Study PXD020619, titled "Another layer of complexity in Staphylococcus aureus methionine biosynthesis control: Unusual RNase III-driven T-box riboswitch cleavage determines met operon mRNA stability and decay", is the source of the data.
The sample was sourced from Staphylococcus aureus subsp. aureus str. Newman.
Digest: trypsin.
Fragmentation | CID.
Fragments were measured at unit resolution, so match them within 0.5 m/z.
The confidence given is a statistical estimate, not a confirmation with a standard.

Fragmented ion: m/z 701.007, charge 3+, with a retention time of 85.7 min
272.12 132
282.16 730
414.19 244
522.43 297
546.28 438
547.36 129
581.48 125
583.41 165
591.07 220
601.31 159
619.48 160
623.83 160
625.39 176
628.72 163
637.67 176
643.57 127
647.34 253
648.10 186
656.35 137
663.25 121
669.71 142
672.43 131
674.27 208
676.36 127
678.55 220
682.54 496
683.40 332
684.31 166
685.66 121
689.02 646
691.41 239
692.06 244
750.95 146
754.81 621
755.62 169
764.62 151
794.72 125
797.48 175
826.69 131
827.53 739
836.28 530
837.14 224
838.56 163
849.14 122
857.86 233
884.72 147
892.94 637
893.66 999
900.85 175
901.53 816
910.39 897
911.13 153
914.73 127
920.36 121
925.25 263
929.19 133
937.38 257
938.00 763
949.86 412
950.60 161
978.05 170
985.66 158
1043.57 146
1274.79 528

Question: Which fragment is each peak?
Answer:
y2: 282.16
y5: 583.41
y7: 827.53
y9: 985.66
y12^2: 669.71
y15^2: 857.86
y16^2: 938.00
b6: 764.62
b11: 1274.79
b16^2: 910.39
b16-18^2: 901.53
b5 or y11^2: 601.31
y13^2 or b13-18^2: 750.95

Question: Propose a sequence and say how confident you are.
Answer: {"LIC[+57.0215]DVYK[+8.0142]TDGTPFEGDPR[+10.0083]": "confident"}

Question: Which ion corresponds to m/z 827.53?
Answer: The ion at m/z 827.53 is y7, corresponding to the last 7 residues (PFEGDPR), charge 1+.

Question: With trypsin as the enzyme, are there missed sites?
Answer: Zero missed sites.

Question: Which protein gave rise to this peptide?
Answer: Glutamine synthetase (glnA, P0A040), residues 94 to 111 (other genes whose proteins hold it: 5).

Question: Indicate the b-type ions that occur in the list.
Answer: b6, b11 and b16.